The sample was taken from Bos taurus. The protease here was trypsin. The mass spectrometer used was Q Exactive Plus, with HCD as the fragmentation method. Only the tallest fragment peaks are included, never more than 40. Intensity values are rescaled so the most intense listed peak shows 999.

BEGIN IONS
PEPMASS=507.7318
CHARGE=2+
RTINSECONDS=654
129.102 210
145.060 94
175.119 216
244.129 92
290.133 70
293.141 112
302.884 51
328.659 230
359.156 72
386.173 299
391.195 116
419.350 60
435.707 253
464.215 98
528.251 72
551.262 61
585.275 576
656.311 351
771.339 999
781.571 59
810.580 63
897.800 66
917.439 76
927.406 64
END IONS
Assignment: SGVDAGHSER (very strong, 99%)
Modifications: none
Intensity explained: 82%
Protein: Alpha-crystallin A chain (CRYAA, P02470)
Protein positions: 148-157
Taxon: Bos taurus
Residues whose order the peaks leave open: S8-E9
Peak identities: 145.060: b2, 175.119: y1, 244.129: b3, 293.141: y5++, 328.659: y6++, 359.156: b4, 386.173: y7++, 391.195: y3, 435.707: y8++, 464.215: y9++, 528.251: y4, 585.275: y5, 656.311: y6, 771.339: y7